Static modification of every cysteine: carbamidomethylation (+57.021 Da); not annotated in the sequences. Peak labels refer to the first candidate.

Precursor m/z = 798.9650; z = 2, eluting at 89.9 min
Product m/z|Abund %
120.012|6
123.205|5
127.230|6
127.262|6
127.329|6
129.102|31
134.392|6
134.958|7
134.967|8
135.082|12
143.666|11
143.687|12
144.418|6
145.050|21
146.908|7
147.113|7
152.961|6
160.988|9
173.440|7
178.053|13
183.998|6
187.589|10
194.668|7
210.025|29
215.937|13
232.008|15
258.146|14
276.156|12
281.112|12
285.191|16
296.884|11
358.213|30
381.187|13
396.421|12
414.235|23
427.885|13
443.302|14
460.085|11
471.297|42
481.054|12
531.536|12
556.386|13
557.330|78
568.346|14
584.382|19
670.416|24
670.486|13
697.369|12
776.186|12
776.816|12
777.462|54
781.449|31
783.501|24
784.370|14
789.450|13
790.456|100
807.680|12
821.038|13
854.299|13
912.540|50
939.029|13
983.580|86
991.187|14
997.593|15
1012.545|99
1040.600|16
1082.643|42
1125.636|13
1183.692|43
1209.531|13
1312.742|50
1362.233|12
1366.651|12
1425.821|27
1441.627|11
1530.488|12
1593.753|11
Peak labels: y1 +K at 147.11 | y2 +E at 276.16 | y5 +PAL at 557.33 | y6 +L at 670.42 | y7 +L at 783.50 | y8 +E at 912.54 | y9 +A at 983.58 | y10 +V at 1082.64 | y11 +T at 1183.69 | y12 +E at 1312.74 | y13 +I at 1425.82 | b2 +K[Carbamyl]I at 285.19 | b3 +E at 414.24 | b9 at 1040.60 | y1-H2O at 129.10 | y2-H2O at 258.15 | precursor-NH3²⁺ at 790.46
Proposed peptides:
- K[Carbamyl]IETVAELLPALEK 0.85
Modifications: carbamylation on K1 | Calculated mass: 1595.9134 Da | Intensity explained: 42% | Source protein: Chaperonin GroEL (groEL, Q3ZYW8) | Taxon: Dehalococcoides mccartyi | Observed mass: 1595.915 Da

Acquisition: The sample was obtained from Dehalococcoides mccartyi CBDB1. Urea lysis with freeze/thaw and sonication, DTT/IAA, trypsin digestion, C18 desalting; acetyl-lysine peptides enriched with PTMScan antibody beads; nanoLC C18 100 min gradient, Orbitrap Fusion or Q Exactive HF, HCD data-dependent acquisition. Recorded for this sample: strain: CBDB1; material: cells; medium: carbonate-buffered synthetic medium with acetate, hydrogen and 1,2,3-trichlorobenzene. The proteins had been digested by trypsin.